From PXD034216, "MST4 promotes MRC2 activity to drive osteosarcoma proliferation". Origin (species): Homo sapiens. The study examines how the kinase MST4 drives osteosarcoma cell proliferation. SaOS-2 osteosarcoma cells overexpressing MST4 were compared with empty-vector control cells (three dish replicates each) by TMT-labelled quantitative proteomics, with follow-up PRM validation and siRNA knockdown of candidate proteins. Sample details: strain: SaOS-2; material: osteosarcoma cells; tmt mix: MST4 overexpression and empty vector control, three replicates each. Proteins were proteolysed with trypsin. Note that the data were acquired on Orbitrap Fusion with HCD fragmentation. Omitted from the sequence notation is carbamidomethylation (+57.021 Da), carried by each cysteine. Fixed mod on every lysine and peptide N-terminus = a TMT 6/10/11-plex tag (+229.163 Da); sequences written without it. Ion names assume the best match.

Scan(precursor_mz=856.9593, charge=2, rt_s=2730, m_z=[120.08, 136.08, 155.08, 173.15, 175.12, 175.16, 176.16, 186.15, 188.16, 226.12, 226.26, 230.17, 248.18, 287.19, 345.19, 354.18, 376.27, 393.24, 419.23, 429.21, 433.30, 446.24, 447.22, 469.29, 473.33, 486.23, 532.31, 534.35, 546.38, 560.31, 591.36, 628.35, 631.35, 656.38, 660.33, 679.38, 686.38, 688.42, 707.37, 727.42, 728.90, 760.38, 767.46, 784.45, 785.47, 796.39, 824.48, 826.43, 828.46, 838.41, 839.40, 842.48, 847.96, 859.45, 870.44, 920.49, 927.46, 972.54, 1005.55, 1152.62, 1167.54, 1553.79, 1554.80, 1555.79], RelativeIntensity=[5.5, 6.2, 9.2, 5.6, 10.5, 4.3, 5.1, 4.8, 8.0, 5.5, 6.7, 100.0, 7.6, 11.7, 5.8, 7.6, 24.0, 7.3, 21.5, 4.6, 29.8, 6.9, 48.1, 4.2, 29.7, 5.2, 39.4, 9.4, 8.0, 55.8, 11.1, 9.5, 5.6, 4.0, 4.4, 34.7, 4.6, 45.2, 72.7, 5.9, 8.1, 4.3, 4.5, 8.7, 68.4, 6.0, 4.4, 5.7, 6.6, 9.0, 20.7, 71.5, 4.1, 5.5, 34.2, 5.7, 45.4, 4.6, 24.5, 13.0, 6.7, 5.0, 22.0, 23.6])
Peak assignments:
  376.27 y1
  433.30 y2
  534.35 y3
  591.36 y4
  688.42 y5
  785.47 y6
  393.24 y6 2+
  842.48 y7
  1005.55 y8
  1152.62 y9
  287.19 b1
  447.22 b2
  560.31 b3
  707.37 b4
  870.44 b5
  927.46 b6
  767.46 y6-H2O
  824.48 y7-H2O
  429.21 b2-H2O
  419.23 a2
  532.31 a3
  679.38 a4
  847.96 precursor-NH3 2+
  155.08 internal-GP
  120.08 Imm-F
  136.08 Imm-Y
  230.17 cleaved tag
Best candidate: GCLFYGPPGTGK as its M+1 isotope
Assignment confidence: 0.90
Competing matches: -
Modified residues: only the fixed ones
Matched intensity: 73%
Bond coverage: 11 of 11